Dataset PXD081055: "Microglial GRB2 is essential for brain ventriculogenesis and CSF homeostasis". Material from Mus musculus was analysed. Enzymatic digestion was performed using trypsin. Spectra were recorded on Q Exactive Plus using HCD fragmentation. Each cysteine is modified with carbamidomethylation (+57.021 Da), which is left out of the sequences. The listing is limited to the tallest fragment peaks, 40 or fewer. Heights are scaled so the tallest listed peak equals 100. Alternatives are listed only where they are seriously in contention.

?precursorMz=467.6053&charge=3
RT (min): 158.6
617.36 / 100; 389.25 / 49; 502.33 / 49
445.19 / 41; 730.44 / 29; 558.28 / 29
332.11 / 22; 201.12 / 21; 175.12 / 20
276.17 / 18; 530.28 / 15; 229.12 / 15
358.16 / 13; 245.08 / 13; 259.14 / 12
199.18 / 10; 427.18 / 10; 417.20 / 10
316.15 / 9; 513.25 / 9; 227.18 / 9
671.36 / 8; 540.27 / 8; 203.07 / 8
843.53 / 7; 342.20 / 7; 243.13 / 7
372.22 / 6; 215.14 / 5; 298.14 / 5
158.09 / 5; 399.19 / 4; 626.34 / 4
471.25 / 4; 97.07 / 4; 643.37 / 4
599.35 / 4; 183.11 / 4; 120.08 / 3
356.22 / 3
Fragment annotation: 175.12 = y1 +R, 276.17 = y2 +T, 389.25 = y3 +L, 502.33 = y4 +I, 617.36 = y5 +D, 730.44 = y6 +I, 843.53 = y7 +L, 201.12 = b2 +LS, 316.15 = b3 +D, 445.19 = b4 +E, 558.28 = b5 +I, 671.36 = b6 +L, 158.09 = y1-NH3, 259.14 = y2-NH3, 372.22 = y3-NH3, 599.35 = y5-H2O, 183.11 = b2-H2O, 298.14 = b3-H2O, 427.18 = b4-H2O, 540.27 = b5-H2O, 417.20 = a4, 530.28 = a5, 643.37 = a6, 199.18 = int. IL-CO, 203.07 = int. SD, 215.14 = int. LT, 227.18 = int. IL, 229.12 = int. ID, 243.13 = int. EI, 245.08 = int. DE, 332.11 = int. SDE, 342.20 = int. LID, 356.22 = int. EIL, 358.16 = int. DEI, 471.25 = int. DEIL
Suggested sequence: LSDEILIDILTR (99%)
Modified residues: none
Elemental formula: C62H109N15O21
Calculated mass: 1399.7922 Da
Error: +1.3 ppm
Intensity explained: 96%
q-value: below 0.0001
From protein: Hexokinase-1 (Hk1, P17710)
Residues: 87-98
Residues the ladder does not order: L1-S2